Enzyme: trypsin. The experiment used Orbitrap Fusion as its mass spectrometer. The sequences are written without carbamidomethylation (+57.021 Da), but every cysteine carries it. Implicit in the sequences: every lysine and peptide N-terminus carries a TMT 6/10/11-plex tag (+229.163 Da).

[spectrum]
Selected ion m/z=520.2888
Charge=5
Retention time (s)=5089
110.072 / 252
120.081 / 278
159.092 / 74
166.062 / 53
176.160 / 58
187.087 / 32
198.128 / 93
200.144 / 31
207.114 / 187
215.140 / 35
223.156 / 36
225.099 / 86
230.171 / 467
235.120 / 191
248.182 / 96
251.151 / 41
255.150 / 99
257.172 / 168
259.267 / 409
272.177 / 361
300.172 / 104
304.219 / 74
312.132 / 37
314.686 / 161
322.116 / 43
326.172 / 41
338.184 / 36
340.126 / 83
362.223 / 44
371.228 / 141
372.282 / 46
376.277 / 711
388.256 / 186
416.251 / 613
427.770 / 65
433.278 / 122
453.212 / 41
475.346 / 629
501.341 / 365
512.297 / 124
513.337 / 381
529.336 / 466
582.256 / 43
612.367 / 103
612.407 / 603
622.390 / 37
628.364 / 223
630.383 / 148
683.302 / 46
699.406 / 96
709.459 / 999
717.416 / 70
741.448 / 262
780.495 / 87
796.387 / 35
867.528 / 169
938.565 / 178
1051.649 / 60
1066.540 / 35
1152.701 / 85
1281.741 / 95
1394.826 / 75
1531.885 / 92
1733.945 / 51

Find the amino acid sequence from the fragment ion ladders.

Precursor at m/z 520.2888 and 5+, hence neutral mass 2596.408 Da.

y ladder as read from the C-terminus, with water plus a proton (19.018) as the base:
y1 376.277: +357.259 = K(+229.16)
y2 475.346: +99.069 = V
y3 612.407: +137.061 = H
y4 709.459: +97.052 = P
y5 780.495: +71.036 = A
y6 867.528: +87.033 = S
y7 938.565: +71.037 = A
y8 1051.649: +113.084 = L/I
y9 1152.701: +101.052 = T
y10 1281.741: +129.040 = E
y11 1394.826: +113.085 = L/I
y12 1531.885: +137.059 = H
y14 1733.945: +202.060 = a gap, perhaps A + M, or D + S
Step from the last y ion to MH+: 863.47 = a stretch that the mass alone does not identify

b-ion series, N-terminus onward, starting at 1.007 (a proton):
b1 416.251: +415.244 = W with the terminal +229.16
b2 529.336: +113.085 = L/I
b3 630.383: +101.047 = T
b4 717.416: +87.033 = S
b? 1066.540: +349.124 = a gap, perhaps W + Y

Given the precursor mass, the b ion at 717.416 and the y ion at 1733.945 break bonds that are 147.06 apart: F

That gives WLTSF<202.060>HLETLASAPHVK; these steps do not settle the rest. Each L may be isoleucine.

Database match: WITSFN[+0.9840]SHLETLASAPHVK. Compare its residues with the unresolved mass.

- N[+0.9840]S: calculated 202.059, observed 202.060
The peptide's calculated mass is 2596.406 Da.

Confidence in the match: 95%
Fragment matches: Imm-H (110.072); Imm-F (120.081); Imm-W (159.092); int IT (215.140); int HL-CO (223.156); int SH (225.099); cleaved tag (230.171); int PH (235.120); int HL (251.151); int N[+0.9840]SH-H2O (322.116); int SHL (338.184); int N[+0.9840]SH (340.126); y1 (376.277); a1 (388.256); b1 (416.251); int N[+0.9840]SHL (453.212); y2 (475.346); a2 (501.341); b2 (529.336); b3-H2O (612.367); y3 (612.407); b3 (630.383); b4-H2O (699.406); y4 (709.459); b4 (717.416); y5 (780.495); y6 (867.528); y7 (938.565); y8 (1051.649); b7 (1066.540); y9 (1152.701); y10 (1281.741); y11 (1394.826); y12 (1531.885); y14 (1733.945)